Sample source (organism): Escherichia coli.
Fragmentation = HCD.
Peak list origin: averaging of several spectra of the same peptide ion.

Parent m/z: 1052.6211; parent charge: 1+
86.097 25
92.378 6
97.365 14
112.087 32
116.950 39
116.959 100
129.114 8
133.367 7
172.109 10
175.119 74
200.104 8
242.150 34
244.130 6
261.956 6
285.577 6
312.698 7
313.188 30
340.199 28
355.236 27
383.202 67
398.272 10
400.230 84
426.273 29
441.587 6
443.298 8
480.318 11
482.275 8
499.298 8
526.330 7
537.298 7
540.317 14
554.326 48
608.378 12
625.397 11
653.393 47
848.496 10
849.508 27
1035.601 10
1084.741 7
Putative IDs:
1. AGILAQVPAGR (0.99)
PTMs: none | Chemical formula: C46H81N15O13 | Theoretical neutral mass: 1051.6138 Da | Explained intensity: 58% | Bonds covered: 6 of 10 | From protein: 3-oxoacyl-[acyl-carrier-protein] reductase FabG (fabG, P0AEK2) | Position in protein: 198-208 | Organism: Escherichia coli | Order not shown by the fragments: A1-I3, P8-G10
Labelled peaks: y1 (175.119) | y4 (400.230) | y5 (499.298) | b3 (242.150) | b4 (355.236) | b5 (426.273) | b6 (554.326) | b7 (653.393) | y5-NH3 (482.275) | b6-NH3 (537.298) | a5 (398.272) | a6 (526.330) | a7 (625.397) | parent-NH3 (1035.601) | int. AQ-CO (172.109) | int. AQ (200.104) | int. LAQ (313.188) | imm(L/I) (86.097) | imm(R-NH3) (112.087) | imm(R) (129.114)